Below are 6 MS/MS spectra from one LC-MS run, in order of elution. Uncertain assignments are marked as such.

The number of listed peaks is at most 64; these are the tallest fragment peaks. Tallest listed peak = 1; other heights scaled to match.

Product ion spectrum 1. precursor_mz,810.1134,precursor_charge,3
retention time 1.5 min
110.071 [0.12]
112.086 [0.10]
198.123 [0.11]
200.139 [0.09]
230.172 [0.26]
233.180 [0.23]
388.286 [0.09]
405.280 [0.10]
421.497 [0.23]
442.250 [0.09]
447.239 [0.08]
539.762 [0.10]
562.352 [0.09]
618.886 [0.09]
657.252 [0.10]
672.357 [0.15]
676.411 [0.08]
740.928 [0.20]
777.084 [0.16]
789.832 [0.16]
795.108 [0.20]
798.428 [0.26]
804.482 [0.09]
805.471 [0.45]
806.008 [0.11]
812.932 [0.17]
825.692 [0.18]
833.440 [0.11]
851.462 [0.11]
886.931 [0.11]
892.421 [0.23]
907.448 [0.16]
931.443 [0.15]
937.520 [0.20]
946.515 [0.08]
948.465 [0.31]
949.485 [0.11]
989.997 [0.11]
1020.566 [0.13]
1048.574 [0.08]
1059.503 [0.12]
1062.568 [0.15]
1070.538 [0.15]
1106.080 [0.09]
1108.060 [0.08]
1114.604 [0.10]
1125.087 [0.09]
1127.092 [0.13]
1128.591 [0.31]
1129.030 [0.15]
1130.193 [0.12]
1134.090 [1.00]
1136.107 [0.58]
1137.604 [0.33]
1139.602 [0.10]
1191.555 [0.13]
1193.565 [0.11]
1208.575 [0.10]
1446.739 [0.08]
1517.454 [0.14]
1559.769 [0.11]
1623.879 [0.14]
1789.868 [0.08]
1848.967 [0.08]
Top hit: (+304.21)-RNEEDENK(+304.21)PQEK(+304.21)
ID confidence: confident, 99%
Lower-ranked matches: none close
PTMs: a TMTpro tag on the N-terminus, a TMTpro tag on K8 and a TMTpro tag on K12
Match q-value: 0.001
Measured neutral mass: 2427.318 Da
Peak assignments:
110.071 [0.12] "unknown"
112.086 [0.10] "R-NH3 immonium"
198.123 [0.11] "unknown"
200.139 [0.09] "unknown"
230.172 [0.26] "unknown"
233.180 [0.23] "unknown"
388.286 [0.09] "unknown"
405.280 [0.10] "unknown"
421.497 [0.23] "unknown"
442.250 [0.09] "unknown"
447.239 [0.08] "unknown"
539.762 [0.10] "unknown"
562.352 [0.09] "y2-H2O"
618.886 [0.09] "unknown"
657.252 [0.10] "unknown"
672.357 [0.15] "unknown"
676.411 [0.08] "y6++"
740.928 [0.20] "y7++"
777.084 [0.16] "unknown"
789.832 [0.16] "unknown"
795.108 [0.20] "unknown"
798.428 [0.26] "unknown"
804.482 [0.09] "unknown"
805.471 [0.45] "y4"
806.008 [0.11] "unknown"
812.932 [0.17] "unknown"
825.692 [0.18] "unknown"
833.440 [0.11] "b4"
851.462 [0.11] "unknown"
886.931 [0.11] "unknown"
892.421 [0.23] "unknown"
907.448 [0.16] "unknown"
931.443 [0.15] "b5-NH3"
937.520 [0.20] "unknown"
946.515 [0.08] "unknown"
948.465 [0.31] "b5"
949.485 [0.11] "unknown"
989.997 [0.11] "unknown"
1020.566 [0.13] "unknown"
1048.574 [0.08] "unknown"
1059.503 [0.12] "b6-H2O"
1062.568 [0.15] "unknown"
1070.538 [0.15] "unknown"
1106.080 [0.09] "unknown"
1108.060 [0.08] "unknown"
1114.604 [0.10] "unknown"
1125.087 [0.09] "unknown"
1127.092 [0.13] "unknown"
1128.591 [0.31] "unknown"
1129.030 [0.15] "unknown"
1130.193 [0.12] "unknown"
1134.090 [1.00] "unknown"
1136.107 [0.58] "unknown"
1137.604 [0.33] "unknown"
1139.602 [0.10] "unknown"
1191.555 [0.13] "b7"
1193.565 [0.11] "unknown"
1208.575 [0.10] "unknown"
1446.739 [0.08] "unknown"
1517.454 [0.14] "unknown"
1559.769 [0.11] "unknown"
1623.879 [0.14] "unknown"
1789.868 [0.08] "unknown"
1848.967 [0.08] "b10"

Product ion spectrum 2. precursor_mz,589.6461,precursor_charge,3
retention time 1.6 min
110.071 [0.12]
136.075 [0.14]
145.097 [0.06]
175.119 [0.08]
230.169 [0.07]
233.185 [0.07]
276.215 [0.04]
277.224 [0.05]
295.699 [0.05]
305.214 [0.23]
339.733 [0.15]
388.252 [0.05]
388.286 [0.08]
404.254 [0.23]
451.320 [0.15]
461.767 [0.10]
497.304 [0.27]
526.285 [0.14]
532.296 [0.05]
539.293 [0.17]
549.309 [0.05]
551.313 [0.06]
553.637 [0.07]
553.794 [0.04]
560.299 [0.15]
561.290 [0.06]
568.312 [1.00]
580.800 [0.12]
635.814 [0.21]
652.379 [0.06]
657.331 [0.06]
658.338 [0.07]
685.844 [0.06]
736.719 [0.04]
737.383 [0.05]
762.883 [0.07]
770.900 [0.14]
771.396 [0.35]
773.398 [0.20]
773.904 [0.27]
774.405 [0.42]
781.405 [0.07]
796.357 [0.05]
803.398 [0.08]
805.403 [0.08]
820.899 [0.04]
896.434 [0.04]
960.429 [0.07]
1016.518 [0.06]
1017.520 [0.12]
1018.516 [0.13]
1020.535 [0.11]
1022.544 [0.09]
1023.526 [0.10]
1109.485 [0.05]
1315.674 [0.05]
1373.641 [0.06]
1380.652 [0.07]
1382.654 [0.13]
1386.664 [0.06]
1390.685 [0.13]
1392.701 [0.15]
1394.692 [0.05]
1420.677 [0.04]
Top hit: (+304.21)-M(+15.99)YTEDEARK(+304.21)
ID confidence: fairly confident, 90%
Lower-ranked matches: none close
PTMs: a TMTpro tag on the N-terminus, oxidation on M1 and a TMTpro tag on K9
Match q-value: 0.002
Measured neutral mass: 1765.916 Da
Peak assignments:
110.071 [0.12] "unknown"
136.075 [0.14] "Y immonium"
145.097 [0.06] "unknown"
175.119 [0.08] "unknown"
230.169 [0.07] "unknown"
233.185 [0.07] "unknown"
276.215 [0.04] "unknown"
277.224 [0.05] "unknown"
295.699 [0.05] "y2-NH3++"
305.214 [0.23] "whole tag"
339.733 [0.15] "y3++"
388.252 [0.05] "unknown"
388.286 [0.08] "unknown"
404.254 [0.23] "y4++"
451.320 [0.15] "y1"
461.767 [0.10] "y5++"
497.304 [0.27] "unknown"
526.285 [0.14] "y6++"
532.296 [0.05] "unknown"
539.293 [0.17] "unknown"
549.309 [0.05] "unknown"
551.313 [0.06] "b2-CH4SO"
553.637 [0.07] "unknown"
553.794 [0.04] "unknown"
560.299 [0.15] "unknown"
561.290 [0.06] "unknown"
568.312 [1.00] "precursor-CH4SO+++"
580.800 [0.12] "unknown"
635.814 [0.21] "unknown"
652.379 [0.06] "unknown"
657.331 [0.06] "unknown"
658.338 [0.07] "y8++"
685.844 [0.06] "unknown"
736.719 [0.04] "unknown"
737.383 [0.05] "unknown"
762.883 [0.07] "unknown"
770.900 [0.14] "unknown"
771.396 [0.35] "unknown"
773.398 [0.20] "unknown"
773.904 [0.27] "unknown"
774.405 [0.42] "unknown"
781.405 [0.07] "b4-CH4SO"
796.357 [0.05] "unknown"
803.398 [0.08] "unknown"
805.403 [0.08] "unknown"
820.899 [0.04] "unknown"
896.434 [0.04] "b5-CH4SO"
960.429 [0.07] "b5"
1016.518 [0.06] "unknown"
1017.520 [0.12] "unknown"
1018.516 [0.13] "unknown"
1020.535 [0.11] "unknown"
1022.544 [0.09] "unknown"
1023.526 [0.10] "unknown"
1109.485 [0.05] "unknown"
1315.674 [0.05] "y8"
1373.641 [0.06] "unknown"
1380.652 [0.07] "unknown"
1382.654 [0.13] "unknown"
1386.664 [0.06] "unknown"
1390.685 [0.13] "unknown"
1392.701 [0.15] "unknown"
1394.692 [0.05] "unknown"
1420.677 [0.04] "unknown"

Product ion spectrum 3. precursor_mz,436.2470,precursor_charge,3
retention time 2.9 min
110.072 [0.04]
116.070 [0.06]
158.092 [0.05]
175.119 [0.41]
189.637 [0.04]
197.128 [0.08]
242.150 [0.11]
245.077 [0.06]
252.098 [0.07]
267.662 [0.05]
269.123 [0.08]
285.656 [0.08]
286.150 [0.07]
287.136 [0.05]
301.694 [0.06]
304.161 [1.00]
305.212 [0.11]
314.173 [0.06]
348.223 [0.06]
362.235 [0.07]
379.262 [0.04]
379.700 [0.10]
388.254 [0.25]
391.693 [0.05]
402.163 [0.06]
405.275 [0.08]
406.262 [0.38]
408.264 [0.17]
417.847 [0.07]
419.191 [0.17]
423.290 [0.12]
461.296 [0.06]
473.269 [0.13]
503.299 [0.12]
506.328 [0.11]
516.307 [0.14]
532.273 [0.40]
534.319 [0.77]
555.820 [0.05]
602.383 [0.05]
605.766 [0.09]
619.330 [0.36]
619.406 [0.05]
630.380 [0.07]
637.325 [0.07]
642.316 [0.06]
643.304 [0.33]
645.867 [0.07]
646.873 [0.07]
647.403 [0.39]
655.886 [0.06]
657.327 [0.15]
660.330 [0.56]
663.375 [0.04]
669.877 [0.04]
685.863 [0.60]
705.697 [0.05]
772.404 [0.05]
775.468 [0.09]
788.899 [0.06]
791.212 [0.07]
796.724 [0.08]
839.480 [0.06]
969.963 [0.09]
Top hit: (+304.21)-TQLQLDER
ID confidence: confident, 99%
Lower-ranked matches: none close
PTMs: a TMTpro tag on the N-terminus
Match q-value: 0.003
Measured neutral mass: 1305.719 Da
Peak assignments:
110.072 [0.04] "unknown"
116.070 [0.06] "unknown"
158.092 [0.05] "y1-NH3"
175.119 [0.41] "y1"
189.637 [0.04] "unknown"
197.128 [0.08] "unknown"
242.150 [0.11] "int(QL)"
245.077 [0.06] "int(DE)"
252.098 [0.07] "unknown"
267.662 [0.05] "unknown"
269.123 [0.08] "unknown"
285.656 [0.08] "unknown"
286.150 [0.07] "y2-H2O"
287.136 [0.05] "y2-NH3"
301.694 [0.06] "unknown"
304.161 [1.00] "y2"
305.212 [0.11] "whole tag"
314.173 [0.06] "unknown"
348.223 [0.06] "unknown"
362.235 [0.07] "unknown"
379.262 [0.04] "unknown"
379.700 [0.10] "unknown"
388.254 [0.25] "unknown"
391.693 [0.05] "unknown"
402.163 [0.06] "y3-NH3"
405.275 [0.08] "unknown"
406.262 [0.38] "b1"
408.264 [0.17] "unknown"
417.847 [0.07] "unknown"
419.191 [0.17] "y3"
423.290 [0.12] "unknown"
461.296 [0.06] "unknown"
473.269 [0.13] "unknown"
503.299 [0.12] "unknown"
506.328 [0.11] "a2"
516.307 [0.14] "b2-H2O"
532.273 [0.40] "y4"
534.319 [0.77] "b2"
555.820 [0.05] "unknown"
602.383 [0.05] "unknown"
605.766 [0.09] "unknown"
619.330 [0.36] "unknown"
619.406 [0.05] "a3"
630.380 [0.07] "b3-NH3"
637.325 [0.07] "unknown"
642.316 [0.06] "y5-H2O"
643.304 [0.33] "y5-NH3"
645.867 [0.07] "unknown"
646.873 [0.07] "unknown"
647.403 [0.39] "b3"
655.886 [0.06] "unknown"
657.327 [0.15] "unknown"
660.330 [0.56] "y5"
663.375 [0.04] "unknown"
669.877 [0.04] "unknown"
685.863 [0.60] "unknown"
705.697 [0.05] "unknown"
772.404 [0.05] "unknown"
775.468 [0.09] "b4"
788.899 [0.06] "unknown"
791.212 [0.07] "unknown"
796.724 [0.08] "unknown"
839.480 [0.06] "unknown"
969.963 [0.09] "unknown"

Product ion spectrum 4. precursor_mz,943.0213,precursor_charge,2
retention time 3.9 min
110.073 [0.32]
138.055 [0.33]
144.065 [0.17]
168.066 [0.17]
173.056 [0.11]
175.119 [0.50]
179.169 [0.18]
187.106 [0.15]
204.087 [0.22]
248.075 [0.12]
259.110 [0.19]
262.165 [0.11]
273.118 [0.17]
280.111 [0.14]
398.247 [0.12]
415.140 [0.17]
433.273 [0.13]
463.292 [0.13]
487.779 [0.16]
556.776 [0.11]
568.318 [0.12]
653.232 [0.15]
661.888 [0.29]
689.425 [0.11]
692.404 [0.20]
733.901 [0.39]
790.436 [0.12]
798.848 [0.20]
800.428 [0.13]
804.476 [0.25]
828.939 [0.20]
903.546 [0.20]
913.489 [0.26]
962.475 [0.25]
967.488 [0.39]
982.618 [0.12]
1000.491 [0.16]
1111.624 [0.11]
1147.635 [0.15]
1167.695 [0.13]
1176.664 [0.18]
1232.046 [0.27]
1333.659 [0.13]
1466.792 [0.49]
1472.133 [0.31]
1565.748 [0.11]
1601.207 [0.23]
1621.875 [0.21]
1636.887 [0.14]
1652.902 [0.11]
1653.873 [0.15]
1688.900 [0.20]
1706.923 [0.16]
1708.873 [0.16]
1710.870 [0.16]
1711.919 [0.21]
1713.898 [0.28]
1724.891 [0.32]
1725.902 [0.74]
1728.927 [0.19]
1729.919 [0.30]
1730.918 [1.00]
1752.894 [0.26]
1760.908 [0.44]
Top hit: (+304.21)-DK(+304.21)EEIVIC(+57.02)DR
ID confidence: tentative, 60%
Lower-ranked matches: none close
Measured neutral mass: 1884.028 Da
Peak assignments:
110.073 [0.32] "unknown"
138.055 [0.33] "unknown"
144.065 [0.17] "unknown"
168.066 [0.17] "unknown"
173.056 [0.11] "unknown"
175.119 [0.50] "y1"
179.169 [0.18] "unknown"
187.106 [0.15] "unknown"
204.087 [0.22] "unknown"
248.075 [0.12] "unknown"
259.110 [0.19] "unknown"
262.165 [0.11] "unknown"
273.118 [0.17] "y2-NH3"
280.111 [0.14] "unknown"
398.247 [0.12] "unknown"
415.140 [0.17] "unknown"
433.273 [0.13] "unknown"
463.292 [0.13] "unknown"
487.779 [0.16] "unknown"
556.776 [0.11] "unknown"
568.318 [0.12] "unknown"
653.232 [0.15] "unknown"
661.888 [0.29] "b6++"
689.425 [0.11] "unknown"
692.404 [0.20] "unknown"
733.901 [0.39] "unknown"
790.436 [0.12] "unknown"
798.848 [0.20] "unknown"
800.428 [0.13] "unknown"
804.476 [0.25] "unknown"
828.939 [0.20] "unknown"
903.546 [0.20] "unknown"
913.489 [0.26] "unknown"
962.475 [0.25] "unknown"
967.488 [0.39] "unknown"
982.618 [0.12] "unknown"
1000.491 [0.16] "unknown"
1111.624 [0.11] "unknown"
1147.635 [0.15] "unknown"
1167.695 [0.13] "unknown"
1176.664 [0.18] "unknown"
1232.046 [0.27] "unknown"
1333.659 [0.13] "unknown"
1466.792 [0.49] "unknown"
1472.133 [0.31] "unknown"
1565.748 [0.11] "unknown"
1601.207 [0.23] "unknown"
1621.875 [0.21] "unknown"
1636.887 [0.14] "unknown"
1652.902 [0.11] "unknown"
1653.873 [0.15] "unknown"
1688.900 [0.20] "unknown"
1706.923 [0.16] "unknown"
1708.873 [0.16] "unknown"
1710.870 [0.16] "unknown"
1711.919 [0.21] "unknown"
1713.898 [0.28] "unknown"
1724.891 [0.32] "unknown"
1725.902 [0.74] "unknown"
1728.927 [0.19] "unknown"
1729.919 [0.30] "unknown"
1730.918 [1.00] "unknown"
1752.894 [0.26] "unknown"
1760.908 [0.44] "unknown"

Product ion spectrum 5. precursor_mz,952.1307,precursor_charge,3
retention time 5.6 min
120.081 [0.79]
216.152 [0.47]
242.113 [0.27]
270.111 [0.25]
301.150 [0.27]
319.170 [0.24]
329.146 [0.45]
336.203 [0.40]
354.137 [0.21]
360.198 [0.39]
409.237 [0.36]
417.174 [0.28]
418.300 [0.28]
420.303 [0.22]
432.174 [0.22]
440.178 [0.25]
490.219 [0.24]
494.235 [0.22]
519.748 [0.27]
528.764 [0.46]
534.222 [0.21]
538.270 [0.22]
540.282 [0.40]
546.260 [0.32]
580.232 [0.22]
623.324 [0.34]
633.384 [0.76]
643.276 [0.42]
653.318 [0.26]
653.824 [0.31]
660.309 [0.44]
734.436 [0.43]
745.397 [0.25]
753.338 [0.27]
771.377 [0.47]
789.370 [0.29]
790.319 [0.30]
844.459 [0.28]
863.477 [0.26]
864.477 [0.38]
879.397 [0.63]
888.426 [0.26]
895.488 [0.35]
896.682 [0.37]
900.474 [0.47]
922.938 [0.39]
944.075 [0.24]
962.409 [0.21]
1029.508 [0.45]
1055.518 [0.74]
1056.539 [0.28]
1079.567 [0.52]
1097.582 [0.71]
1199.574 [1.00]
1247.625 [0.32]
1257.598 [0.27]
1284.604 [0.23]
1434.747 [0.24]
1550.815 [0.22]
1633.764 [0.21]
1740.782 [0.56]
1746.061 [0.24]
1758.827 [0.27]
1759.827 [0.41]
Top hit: (+304.21)-LQSTEFSPSGSETGSPGLQNGEGQR
ID confidence: fairly confident, 90%
Lower-ranked matches: none close
PTMs: a TMTpro tag on the N-terminus
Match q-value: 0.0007
Measured neutral mass: 2853.370 Da
Peak assignments:
120.081 [0.79] "F immonium"
216.152 [0.47] "unknown"
242.113 [0.27] "int(PSG)"
270.111 [0.25] "unknown"
301.150 [0.27] "unknown"
319.170 [0.24] "unknown"
329.146 [0.45] "int(SPSG)"
336.203 [0.40] "unknown"
354.137 [0.21] "unknown"
360.198 [0.39] "y3"
409.237 [0.36] "unknown"
417.174 [0.28] "unknown"
418.300 [0.28] "b1"
420.303 [0.22] "unknown"
432.174 [0.22] "unknown"
440.178 [0.25] "unknown"
490.219 [0.24] "unknown"
494.235 [0.22] "unknown"
519.748 [0.27] "y10-NH3++"
528.764 [0.46] "unknown"
534.222 [0.21] "unknown"
538.270 [0.22] "unknown"
540.282 [0.40] "unknown"
546.260 [0.32] "y5"
580.232 [0.22] "unknown"
623.324 [0.34] "unknown"
633.384 [0.76] "b3"
643.276 [0.42] "y6-NH3"
653.318 [0.26] "unknown"
653.824 [0.31] "unknown"
660.309 [0.44] "y6"
734.436 [0.43] "b4"
745.397 [0.25] "unknown"
753.338 [0.27] "unknown"
771.377 [0.47] "unknown"
789.370 [0.29] "unknown"
790.319 [0.30] "unknown"
844.459 [0.28] "unknown"
863.477 [0.26] "b5"
864.477 [0.38] "unknown"
879.397 [0.63] "y18++"
888.426 [0.26] "unknown"
895.488 [0.35] "unknown"
896.682 [0.37] "unknown"
900.474 [0.47] "unknown"
922.938 [0.39] "y19++"
944.075 [0.24] "unknown"
962.409 [0.21] "unknown"
1029.508 [0.45] "unknown"
1055.518 [0.74] "y10"
1056.539 [0.28] "unknown"
1079.567 [0.52] "b7-H2O"
1097.582 [0.71] "b7"
1199.574 [1.00] "y12"
1247.625 [0.32] "unknown"
1257.598 [0.27] "unknown"
1284.604 [0.23] "unknown"
1434.747 [0.24] "unknown"
1550.815 [0.22] "unknown"
1633.764 [0.21] "unknown"
1740.782 [0.56] "y18-NH3"
1746.061 [0.24] "unknown"
1758.827 [0.27] "unknown"
1759.827 [0.41] "unknown"

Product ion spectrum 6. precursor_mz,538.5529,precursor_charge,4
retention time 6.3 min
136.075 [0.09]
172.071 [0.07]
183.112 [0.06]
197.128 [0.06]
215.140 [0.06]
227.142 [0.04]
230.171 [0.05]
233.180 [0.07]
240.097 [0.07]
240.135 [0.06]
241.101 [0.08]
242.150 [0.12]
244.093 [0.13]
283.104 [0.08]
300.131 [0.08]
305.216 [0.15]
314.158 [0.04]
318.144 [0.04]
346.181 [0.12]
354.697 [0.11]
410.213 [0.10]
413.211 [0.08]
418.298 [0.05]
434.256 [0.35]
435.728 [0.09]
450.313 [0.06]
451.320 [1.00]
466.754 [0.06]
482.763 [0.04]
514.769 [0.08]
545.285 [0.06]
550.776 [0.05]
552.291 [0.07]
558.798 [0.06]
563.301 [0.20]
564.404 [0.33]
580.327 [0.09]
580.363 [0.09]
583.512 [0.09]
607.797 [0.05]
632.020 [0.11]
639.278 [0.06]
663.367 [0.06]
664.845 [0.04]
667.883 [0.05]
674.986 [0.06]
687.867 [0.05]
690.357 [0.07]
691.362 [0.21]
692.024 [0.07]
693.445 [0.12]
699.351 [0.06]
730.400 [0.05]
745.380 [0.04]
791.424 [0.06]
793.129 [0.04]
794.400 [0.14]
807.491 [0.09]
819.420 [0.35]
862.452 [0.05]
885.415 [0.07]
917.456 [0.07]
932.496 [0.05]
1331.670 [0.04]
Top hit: (+304.21)-EEQQLQGNINELK(+304.21)
ID confidence: confident, 99%
Lower-ranked matches: none close
PTMs: a TMTpro tag on the N-terminus and a TMTpro tag on K13
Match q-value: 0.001
Measured neutral mass: 2150.182 Da
Peak assignments:
136.075 [0.09] "unknown"
172.071 [0.07] "int(GN)"
183.112 [0.06] "unknown"
197.128 [0.06] "unknown"
215.140 [0.06] "unknown"
227.142 [0.04] "unknown"
230.171 [0.05] "unknown"
233.180 [0.07] "unknown"
240.097 [0.07] "unknown"
240.135 [0.06] "unknown"
241.101 [0.08] "unknown"
242.150 [0.12] "int(QL)"
244.093 [0.13] "int(NE)"
283.104 [0.08] "unknown"
300.131 [0.08] "int(QGN)"
305.216 [0.15] "whole tag"
314.158 [0.04] "unknown"
318.144 [0.04] "unknown"
346.181 [0.12] "unknown"
354.697 [0.11] "unknown"
410.213 [0.10] "unknown"
413.211 [0.08] "int(LQGN)"
418.298 [0.05] "unknown"
434.256 [0.35] "b1"
435.728 [0.09] "unknown"
450.313 [0.06] "unknown"
451.320 [1.00] "y1"
466.754 [0.06] "unknown"
482.763 [0.04] "unknown"
514.769 [0.08] "unknown"
545.285 [0.06] "b2-H2O"
550.776 [0.05] "unknown"
552.291 [0.07] "unknown"
558.798 [0.06] "unknown"
563.301 [0.20] "b2"
564.404 [0.33] "y2"
580.327 [0.09] "unknown"
580.363 [0.09] "unknown"
583.512 [0.09] "unknown"
607.797 [0.05] "unknown"
632.020 [0.11] "unknown"
639.278 [0.06] "unknown"
663.367 [0.06] "a3"
664.845 [0.04] "unknown"
667.883 [0.05] "unknown"
674.986 [0.06] "unknown"
687.867 [0.05] "unknown"
690.357 [0.07] "unknown"
691.362 [0.21] "b3"
692.024 [0.07] "unknown"
693.445 [0.12] "y3"
699.351 [0.06] "unknown"
730.400 [0.05] "unknown"
745.380 [0.04] "unknown"
791.424 [0.06] "a4"
793.129 [0.04] "unknown"
794.400 [0.14] "unknown"
807.491 [0.09] "y4"
819.420 [0.35] "b4"
862.452 [0.05] "unknown"
885.415 [0.07] "unknown"
917.456 [0.07] "unknown"
932.496 [0.05] "b5"
1331.670 [0.04] "unknown"

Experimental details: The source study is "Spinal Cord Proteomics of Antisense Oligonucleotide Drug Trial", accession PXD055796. Sampled organism(s): Homo sapiens. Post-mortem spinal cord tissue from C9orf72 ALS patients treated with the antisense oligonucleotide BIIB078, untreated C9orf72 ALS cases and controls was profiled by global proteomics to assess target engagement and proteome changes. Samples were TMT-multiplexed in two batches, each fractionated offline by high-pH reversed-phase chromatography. Conditions of this sample: run type: fraction series; material: spinal cord tissue; extract: high-pH reversed-phase peptide fraction; fraction: 56. The digestion used trypsin. Instrument and fragmentation method: Orbitrap Astral, HCD.